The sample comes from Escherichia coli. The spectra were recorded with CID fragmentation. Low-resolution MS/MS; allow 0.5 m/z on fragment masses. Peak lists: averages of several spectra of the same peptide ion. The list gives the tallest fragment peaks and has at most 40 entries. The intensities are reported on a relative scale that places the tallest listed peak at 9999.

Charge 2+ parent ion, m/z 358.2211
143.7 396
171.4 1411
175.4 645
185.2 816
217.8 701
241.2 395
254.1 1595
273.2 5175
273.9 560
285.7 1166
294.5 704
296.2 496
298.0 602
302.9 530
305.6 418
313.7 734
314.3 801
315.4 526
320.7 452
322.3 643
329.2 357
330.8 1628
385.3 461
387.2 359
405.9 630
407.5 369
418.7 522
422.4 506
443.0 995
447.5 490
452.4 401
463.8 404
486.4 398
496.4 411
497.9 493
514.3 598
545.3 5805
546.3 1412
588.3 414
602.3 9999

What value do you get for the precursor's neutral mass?
It is 714.428 Da, since (m/z − 1.00728) × 2 gives that value.

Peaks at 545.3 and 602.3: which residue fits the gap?
The spacing of 57.0 matches glycine (G), whose residue mass is 57.0.

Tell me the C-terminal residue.
Lysine, K.

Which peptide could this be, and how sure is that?
- LGDVLAK (fairly confident, 90%)

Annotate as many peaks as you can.
273.2 is y5(2+) | 285.7 is b3 | 330.8 is y3 | 545.3 is y5 | 546.3 is y5 M+1 | 602.3 is y6

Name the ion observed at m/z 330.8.
m/z: 330.8 | Ion: y3 | Description: the last 3 residues (LAK), charge 1+